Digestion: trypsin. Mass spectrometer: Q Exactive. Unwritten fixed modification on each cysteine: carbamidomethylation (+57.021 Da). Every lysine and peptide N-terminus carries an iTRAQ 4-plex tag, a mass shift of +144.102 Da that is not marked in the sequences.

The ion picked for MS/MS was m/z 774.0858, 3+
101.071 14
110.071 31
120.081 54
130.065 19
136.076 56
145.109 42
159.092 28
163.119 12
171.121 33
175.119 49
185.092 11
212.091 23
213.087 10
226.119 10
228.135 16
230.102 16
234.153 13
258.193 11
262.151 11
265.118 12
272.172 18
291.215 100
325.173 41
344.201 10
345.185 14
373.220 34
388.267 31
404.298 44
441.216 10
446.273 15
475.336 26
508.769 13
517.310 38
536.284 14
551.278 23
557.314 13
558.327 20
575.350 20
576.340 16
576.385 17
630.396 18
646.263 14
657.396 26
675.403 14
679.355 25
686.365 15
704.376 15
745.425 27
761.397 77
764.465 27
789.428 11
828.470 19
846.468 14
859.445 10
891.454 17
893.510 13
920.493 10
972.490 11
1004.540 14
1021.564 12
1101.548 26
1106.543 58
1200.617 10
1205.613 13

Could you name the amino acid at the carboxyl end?
K (lysine).

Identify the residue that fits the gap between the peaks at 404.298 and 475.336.
Measured gap 71.038 versus residue mass 71.037: a match to alanine (A).

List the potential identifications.
1) VEPSFGPWGVVQESTTAIK (prob. 0.99)

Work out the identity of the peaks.
y1 291.215, b6 761.397, immonium F 120.081, y2 404.298, tag ion 145.109, b2 373.220, immonium W 159.092, y6 764.465, y3 475.336, b9 1101.548, y4 576.385, b5-H2O 686.365, b5 704.376, immonium Q 101.071, y8-NH3 1004.540, y7 893.510, y8 1021.564, b10 1200.617

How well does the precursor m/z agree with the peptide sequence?
Computed m/z 774.0858, giving +0.1 ppm error.

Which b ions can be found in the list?
b2, b5, b6, b9 and b10.

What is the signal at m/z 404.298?
The peak at m/z 404.298 belongs to y2, i.e. the last 2 residues (IK), charge 1+.